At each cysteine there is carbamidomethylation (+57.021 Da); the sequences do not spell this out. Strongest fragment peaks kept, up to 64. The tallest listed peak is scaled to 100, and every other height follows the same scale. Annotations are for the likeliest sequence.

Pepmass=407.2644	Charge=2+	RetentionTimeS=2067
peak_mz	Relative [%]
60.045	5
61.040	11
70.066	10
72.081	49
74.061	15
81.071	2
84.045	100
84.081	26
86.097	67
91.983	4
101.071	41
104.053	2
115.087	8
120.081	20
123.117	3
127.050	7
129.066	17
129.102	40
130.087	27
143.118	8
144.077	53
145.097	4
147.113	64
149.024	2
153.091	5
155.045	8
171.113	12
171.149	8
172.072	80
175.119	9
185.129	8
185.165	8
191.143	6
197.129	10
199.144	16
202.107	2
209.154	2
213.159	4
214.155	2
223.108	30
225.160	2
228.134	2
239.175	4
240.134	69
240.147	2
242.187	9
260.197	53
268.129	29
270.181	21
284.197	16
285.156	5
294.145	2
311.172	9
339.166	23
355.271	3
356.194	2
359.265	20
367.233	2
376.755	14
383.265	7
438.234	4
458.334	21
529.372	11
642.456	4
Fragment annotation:
immonium V 72.081
immonium Q-NH3 84.045
immonium K-NH3 84.081
immonium L/I 86.097
immonium Q 101.071
y1-H2O 129.102
y1-NH3 130.087
int AV-CO 143.118
a1 144.077
y1 147.113
int AV 171.113
int VV-CO 171.149
b1 172.072
int LA 185.129
int VL-CO 185.165
int VV 199.144
int VL 213.159
y2-H2O 242.187
y2 260.197
b2-NH3 268.129
int AVV 270.181
int LAV 284.197
b2 285.156
b3-NH3 339.166
b3 356.194
y3 359.265
int LAVV 383.265
b4-NH3 438.234
y4 458.334
y5 529.372
y6 642.456
Best match: [Carbamyl]-QLAVVLK
Confidence: 75%
Other candidates: n/a
Observed mass: 812.514 Da

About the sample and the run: The sample was obtained from Vibrio anguillarum. Cultures in LB with 2% salt (LBs20) at 25°C harvested at several OD600 values or grown in M9va with salmon serum; pellet and secretome separated, bead homogenization, TCA precipitation, trypsin digestion, nanoLC-MS/MS on Ultimate 3000 with Q Exactive. Proteolysis was carried out with trypsin. Acquisition details: instrument Q Exactive, fragmentation HCD.